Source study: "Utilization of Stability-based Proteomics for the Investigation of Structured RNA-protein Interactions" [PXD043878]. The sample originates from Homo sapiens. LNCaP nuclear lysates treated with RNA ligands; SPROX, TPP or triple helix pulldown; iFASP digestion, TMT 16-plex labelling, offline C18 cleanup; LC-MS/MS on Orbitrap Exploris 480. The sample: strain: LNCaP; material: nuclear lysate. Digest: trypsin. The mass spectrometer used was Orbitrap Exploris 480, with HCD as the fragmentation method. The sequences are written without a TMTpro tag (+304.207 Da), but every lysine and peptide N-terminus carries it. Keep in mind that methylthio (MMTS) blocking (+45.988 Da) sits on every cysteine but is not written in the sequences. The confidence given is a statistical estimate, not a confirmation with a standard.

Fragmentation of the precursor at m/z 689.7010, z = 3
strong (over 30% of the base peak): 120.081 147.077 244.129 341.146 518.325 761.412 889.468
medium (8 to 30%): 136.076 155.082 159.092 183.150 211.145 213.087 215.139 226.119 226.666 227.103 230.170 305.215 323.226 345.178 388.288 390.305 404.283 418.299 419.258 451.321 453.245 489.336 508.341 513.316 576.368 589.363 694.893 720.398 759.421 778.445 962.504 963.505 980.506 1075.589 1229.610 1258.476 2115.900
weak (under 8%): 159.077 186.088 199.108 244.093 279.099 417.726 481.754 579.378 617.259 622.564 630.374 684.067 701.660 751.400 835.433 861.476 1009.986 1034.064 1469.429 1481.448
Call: VNAGDQPGADLGPLITPQ [firm, 99%]
Modifications: only the fixed ones
Elemental formula: C84[13C]7H148N22[15N]2O30
Theoretical neutral mass: 2066.0969 Da
Intensity explained: 44%
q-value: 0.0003
Observed mass: 2066.081 Da
Cleavage: one end was not made by the enzyme
Identified fragments:
y1 147.077
y2-H2O 226.119
y2-NH3 227.103
AGD internal 244.093
y2 244.129
tag ion 305.215
DQP internal 341.146
y3 345.178
b1 404.283
b2 518.325
b3 589.363
b5 761.412
a6 861.476
b6 889.468
b10 1229.610